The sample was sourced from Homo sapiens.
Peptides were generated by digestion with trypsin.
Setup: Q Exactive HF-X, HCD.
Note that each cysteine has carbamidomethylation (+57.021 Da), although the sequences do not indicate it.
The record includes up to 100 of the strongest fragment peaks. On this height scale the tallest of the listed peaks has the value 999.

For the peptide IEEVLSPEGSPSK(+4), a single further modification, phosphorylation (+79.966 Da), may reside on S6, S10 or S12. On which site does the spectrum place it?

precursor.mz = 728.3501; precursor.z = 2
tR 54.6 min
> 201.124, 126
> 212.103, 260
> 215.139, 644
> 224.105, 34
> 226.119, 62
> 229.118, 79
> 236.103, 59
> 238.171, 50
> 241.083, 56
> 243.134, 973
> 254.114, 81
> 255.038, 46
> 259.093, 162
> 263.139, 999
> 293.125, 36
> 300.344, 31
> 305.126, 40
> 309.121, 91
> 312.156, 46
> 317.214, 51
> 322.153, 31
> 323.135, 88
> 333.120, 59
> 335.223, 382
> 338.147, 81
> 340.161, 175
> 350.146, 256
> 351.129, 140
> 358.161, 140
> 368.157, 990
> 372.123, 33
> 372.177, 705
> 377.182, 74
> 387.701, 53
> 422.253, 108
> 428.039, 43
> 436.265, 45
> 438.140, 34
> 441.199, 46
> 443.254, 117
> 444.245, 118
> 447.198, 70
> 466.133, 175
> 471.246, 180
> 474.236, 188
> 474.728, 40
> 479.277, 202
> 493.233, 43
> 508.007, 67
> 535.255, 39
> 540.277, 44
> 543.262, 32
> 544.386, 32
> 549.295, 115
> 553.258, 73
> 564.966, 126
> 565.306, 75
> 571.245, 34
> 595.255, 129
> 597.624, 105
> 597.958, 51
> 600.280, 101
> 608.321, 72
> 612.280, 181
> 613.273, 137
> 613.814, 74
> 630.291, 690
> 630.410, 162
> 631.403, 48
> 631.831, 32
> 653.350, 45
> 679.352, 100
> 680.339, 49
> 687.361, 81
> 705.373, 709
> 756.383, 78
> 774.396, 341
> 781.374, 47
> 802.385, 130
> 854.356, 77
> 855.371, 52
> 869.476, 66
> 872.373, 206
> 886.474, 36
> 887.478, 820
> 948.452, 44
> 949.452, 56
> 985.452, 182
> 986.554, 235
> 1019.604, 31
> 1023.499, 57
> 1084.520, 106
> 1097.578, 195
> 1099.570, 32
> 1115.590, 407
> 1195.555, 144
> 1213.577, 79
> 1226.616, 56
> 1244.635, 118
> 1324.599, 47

Site assignment: S6 (IEEVLS(ph)PEGSPSK(+4)). S6 accounts for y4 at 422.253, y5 at 479.277 and y7 at 705.373, which S10 cannot do. ion(s): y3 at 335.223, y5 at 479.277 and y7 at 705.373 | fits: S6 | does not fit: S12.

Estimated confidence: confident, 99%
Peak labels: 238.17 -> y2 | 335.22 -> y3 | 422.25 -> y4 | 479.28 -> y5 | 608.32 -> y6 | 705.37 -> y7 | 872.37 -> y8 | 985.45 -> y9 | 493.23 -> y9++ | 1084.52 -> y10 | 1213.58 -> y11 | 243.13 -> b2 | 372.18 -> b3 | 471.25 -> b4 | 317.21 -> y3-H2O | 687.36 -> y7-H2O | 774.40 -> y8-H3PO4 | 854.36 -> y8-H2O | 387.70 -> y8-H3PO4++ | 887.48 -> y9-H3PO4 | 444.25 -> y9-H3PO4++ | 986.55 -> y10-H3PO4 | 1115.59 -> y11-H3PO4 | 1195.56 -> y11-H2O | 1244.64 -> y12-H3PO4 | 1324.60 -> y12-H2O | 653.35 -> b6-H3PO4 | 1023.50 -> b10-H3PO4 | 215.14 -> a2 | 443.25 -> a4 | 679.35 -> p-H3PO4++ | 201.12 -> int. EV-CO | 229.12 -> int. EV | 241.08 -> int. EE-H2O | 259.09 -> int. EE | 358.16 -> int. EEV